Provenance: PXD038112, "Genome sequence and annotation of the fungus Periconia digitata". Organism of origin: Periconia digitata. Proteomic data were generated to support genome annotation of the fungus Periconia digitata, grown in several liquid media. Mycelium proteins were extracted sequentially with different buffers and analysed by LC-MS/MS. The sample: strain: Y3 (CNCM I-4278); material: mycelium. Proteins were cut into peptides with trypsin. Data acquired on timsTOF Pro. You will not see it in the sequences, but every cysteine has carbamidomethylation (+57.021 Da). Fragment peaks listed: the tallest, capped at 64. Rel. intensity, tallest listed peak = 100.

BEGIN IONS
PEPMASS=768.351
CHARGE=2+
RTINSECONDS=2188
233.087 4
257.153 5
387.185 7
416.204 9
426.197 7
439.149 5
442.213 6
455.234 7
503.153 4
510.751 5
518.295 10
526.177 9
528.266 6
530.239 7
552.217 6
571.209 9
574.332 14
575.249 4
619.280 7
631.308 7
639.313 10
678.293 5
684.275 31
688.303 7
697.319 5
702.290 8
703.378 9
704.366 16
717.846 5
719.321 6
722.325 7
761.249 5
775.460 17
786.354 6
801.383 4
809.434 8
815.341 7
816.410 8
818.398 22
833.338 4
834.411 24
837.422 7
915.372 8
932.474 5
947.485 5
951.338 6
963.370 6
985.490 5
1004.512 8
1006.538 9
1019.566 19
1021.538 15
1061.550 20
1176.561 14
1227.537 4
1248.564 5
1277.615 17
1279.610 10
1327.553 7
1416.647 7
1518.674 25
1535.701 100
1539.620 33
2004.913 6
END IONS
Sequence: EETDGGLMEWLQK (confidence 99%)
Molecular formula: C66H102N16O24S
Calculated mass: 1534.6974 Da
Backbone bonds with an ion: 8 of 12
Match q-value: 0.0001
Source protein: NAD(P)-binding protein (PDIGIT_LOCUS3759, A0A9W4U997)
Neutral mass: 1534.687 Da
Residues whose order the peaks leave open: W10-K13
Fragment annotation:
1535.701	precursor
684.275	b7-18
834.411	y6
1061.550	y9
1277.615	y11
1176.561	y10
574.332	y4
639.313	y11(2+)
571.209	b6-18
703.378	y5
816.410	y6-18
1004.512	y8
702.290	b7
947.485	y7
833.338	b8